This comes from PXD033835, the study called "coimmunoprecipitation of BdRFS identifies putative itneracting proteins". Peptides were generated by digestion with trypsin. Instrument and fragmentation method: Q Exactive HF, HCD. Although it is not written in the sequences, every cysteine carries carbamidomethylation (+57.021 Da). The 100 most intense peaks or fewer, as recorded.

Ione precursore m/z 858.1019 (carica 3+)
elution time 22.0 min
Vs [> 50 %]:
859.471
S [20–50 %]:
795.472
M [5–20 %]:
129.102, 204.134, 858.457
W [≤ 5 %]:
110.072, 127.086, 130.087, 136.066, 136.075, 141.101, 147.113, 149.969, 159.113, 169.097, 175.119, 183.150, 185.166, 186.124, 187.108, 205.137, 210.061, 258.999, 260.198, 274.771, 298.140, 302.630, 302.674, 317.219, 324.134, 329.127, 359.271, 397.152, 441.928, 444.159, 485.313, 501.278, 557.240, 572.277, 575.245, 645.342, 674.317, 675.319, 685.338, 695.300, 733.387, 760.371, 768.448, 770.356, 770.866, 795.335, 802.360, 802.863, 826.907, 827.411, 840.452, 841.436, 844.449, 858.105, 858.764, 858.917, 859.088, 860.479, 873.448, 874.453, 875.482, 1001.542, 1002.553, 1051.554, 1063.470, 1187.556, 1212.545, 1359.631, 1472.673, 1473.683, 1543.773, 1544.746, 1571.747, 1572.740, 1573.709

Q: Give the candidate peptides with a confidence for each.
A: (pyro)-QVSYNVLRDENGNVKLDCPAIGK
How sure: confident, 99%

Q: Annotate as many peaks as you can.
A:
* 147.113 = y1
* 204.134 = y2
* 317.219 = y3
* 159.113 = y3^2
* 485.313 = y5
* 645.342 = y6
* 760.371 = y7
* 873.448 = y8
* 1001.542 = y9
* 501.278 = y9^2
* 298.140 = b3
* 575.245 = b5
* 674.317 = b6
* 1187.556 = b10
* 1472.673 = b13
* 1571.747 = b14
* 129.102 = y1-18
* 130.087 = y1-17
* 186.124 = y2-18
* 187.108 = y2-17
* 557.240 = b5-18
* 858.105 = p^3
* 329.127 = CPA internal
* 136.075 = immonium Y
* 205.137 = y2 isotope
* 675.319 = b6 isotope
* 874.453 = y8 isotope
* 1002.553 = y9 isotope
* 1473.683 = b13 isotope
* 1572.740 = b14 isotope